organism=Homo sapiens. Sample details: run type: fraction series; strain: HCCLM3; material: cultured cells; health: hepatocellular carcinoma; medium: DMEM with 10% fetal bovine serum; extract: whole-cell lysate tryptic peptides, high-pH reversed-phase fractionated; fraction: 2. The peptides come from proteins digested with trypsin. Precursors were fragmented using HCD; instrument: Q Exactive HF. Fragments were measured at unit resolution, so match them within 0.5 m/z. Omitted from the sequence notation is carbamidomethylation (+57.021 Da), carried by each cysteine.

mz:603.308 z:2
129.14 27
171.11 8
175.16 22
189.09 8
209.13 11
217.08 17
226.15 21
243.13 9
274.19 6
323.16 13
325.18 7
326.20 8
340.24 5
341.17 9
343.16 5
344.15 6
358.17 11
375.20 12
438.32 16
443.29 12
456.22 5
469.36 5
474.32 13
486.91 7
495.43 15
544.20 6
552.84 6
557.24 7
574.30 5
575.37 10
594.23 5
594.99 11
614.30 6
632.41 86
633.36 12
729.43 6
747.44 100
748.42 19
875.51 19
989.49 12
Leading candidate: TDNKDGTVTVR [very high]
Molecular formula: C48H84N16O20; Theoretical neutral mass: 1204.6048 Da; Backbone bonds with an ion: 10 of 10; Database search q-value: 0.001; Taxon: Homo sapiens; Neutral mass: 1204.601 Da; Order not shown by the fragments: none
Identified fragments: y1 = 175.16; a2 = 189.09; b2 = 217.08; y2 = 274.19; y3 = 375.20; y8^2+ = 438.32; y4-H2O = 456.22; y4 = 474.32; y9^2+ = 495.43; y10^2+ = 552.84; b5-NH3 = 557.24; b5 = 574.30; y5 = 575.37; precursor-H2O^2+ = 594.23; y6 = 632.41; y6 isotope = 633.36; y7-H2O = 729.43; y7 = 747.44; y7 isotope = 748.42; y8 = 875.51; y9 = 989.49